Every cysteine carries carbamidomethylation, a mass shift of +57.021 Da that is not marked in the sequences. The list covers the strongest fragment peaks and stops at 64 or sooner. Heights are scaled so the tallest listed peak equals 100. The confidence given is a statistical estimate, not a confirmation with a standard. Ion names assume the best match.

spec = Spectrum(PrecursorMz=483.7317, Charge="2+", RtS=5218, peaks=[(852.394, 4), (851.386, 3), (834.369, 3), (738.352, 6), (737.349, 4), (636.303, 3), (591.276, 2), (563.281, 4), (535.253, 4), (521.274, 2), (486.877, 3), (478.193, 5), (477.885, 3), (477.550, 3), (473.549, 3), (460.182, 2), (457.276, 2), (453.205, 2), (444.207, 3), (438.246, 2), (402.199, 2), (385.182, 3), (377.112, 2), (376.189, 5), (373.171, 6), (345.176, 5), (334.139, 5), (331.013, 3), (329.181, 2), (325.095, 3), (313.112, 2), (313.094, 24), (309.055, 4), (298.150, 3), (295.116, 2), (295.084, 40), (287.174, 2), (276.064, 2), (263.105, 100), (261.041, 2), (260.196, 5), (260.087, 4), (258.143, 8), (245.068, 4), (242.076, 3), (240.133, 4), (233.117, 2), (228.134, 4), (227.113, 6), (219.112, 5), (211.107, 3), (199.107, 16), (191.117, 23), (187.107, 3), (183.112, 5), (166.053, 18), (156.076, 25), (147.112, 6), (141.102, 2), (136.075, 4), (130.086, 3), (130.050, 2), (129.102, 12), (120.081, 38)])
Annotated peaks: 166.053 -> y1, 263.105 -> y2, 376.189 -> y3, 219.112 -> b2, 334.139 -> b3, 478.193 -> b5, 591.276 -> b6, 199.107 -> y2-CH4SO, 460.182 -> b5-H2O, 191.117 -> a2, 563.281 -> a6, 240.133 -> int SGI-H2O, 242.076 -> int DSG-H2O, 258.143 -> int SGI, 260.087 -> int DSG, 373.171 -> int DSGI, 120.081 -> Imm-F
Sequence: AFDSGIIPM[Oxidation] - confident, 99%
Modified residues: oxidation on M9
Chemical formula: C43H67N9O14S
Error: -4.1 ppm
Share of listed intensity explained: 51%
Backbone bonds with an ion: 6 of 8
Source protein: ATP-citrate synthase (ACLY, P53396)
Measured neutral mass: 965.449 Da
Specificity: one end was not made by the enzyme
Stretches of unproven order: A1-F2, S4-G5

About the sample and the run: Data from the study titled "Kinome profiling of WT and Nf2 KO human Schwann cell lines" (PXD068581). The analysed material came from Homo sapiens. Recorded for this sample: strain: hTERT ipn02.3 2lambda Schwann cell line; material: cultured Schwann cells; genotype: NF2 knockout; clone: NF2 knockout clone 3; medium: DMEM with 10% fetal bovine serum; extract: multiplexed kinase inhibitor bead (MIB) enrichment. Protein digestion was performed with trypsin. Mass spectrometer: Q Exactive HF. Fragmentation method: HCD.